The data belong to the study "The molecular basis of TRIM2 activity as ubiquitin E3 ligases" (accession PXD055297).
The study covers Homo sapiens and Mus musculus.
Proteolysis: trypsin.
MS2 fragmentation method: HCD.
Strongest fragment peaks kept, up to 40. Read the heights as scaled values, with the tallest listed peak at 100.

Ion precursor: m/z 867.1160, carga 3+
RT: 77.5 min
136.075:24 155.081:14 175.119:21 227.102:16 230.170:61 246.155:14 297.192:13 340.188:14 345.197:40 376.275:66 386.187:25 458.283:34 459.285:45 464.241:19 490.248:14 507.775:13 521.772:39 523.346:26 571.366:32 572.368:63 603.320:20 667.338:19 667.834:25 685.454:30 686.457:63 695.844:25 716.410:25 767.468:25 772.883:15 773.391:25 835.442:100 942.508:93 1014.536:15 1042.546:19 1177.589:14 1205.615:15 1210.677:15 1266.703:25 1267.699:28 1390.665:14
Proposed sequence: (+229.16)-REEETPAYQGPGIPELLSPMR, probability 99%
Monoisotopic mass: 2598.3315 Da
Mass error: -2.0 ppm
Intensity explained: 47%
Bond coverage: 11 of 20
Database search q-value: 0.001
Specificity: one end was not made by the enzyme
Ions assigned: y8 (942.508), whole tag (230.170), b7^2+ (521.772), y12 iso1 (1267.699), b4 (773.391), y3-NH3 (386.187), y12 (1266.703), b10^2+ (695.844), y6 (716.410), b9^2+ iso1 (667.834), imm(Y) (136.075), y1 (175.119), y5 (603.320), b7 (1042.546), b9^2+ (667.338), b12^2+ (772.883), b8 (1205.615), a7 (1014.536), y4 (490.248), b10 (1390.665), IPE internal (340.188)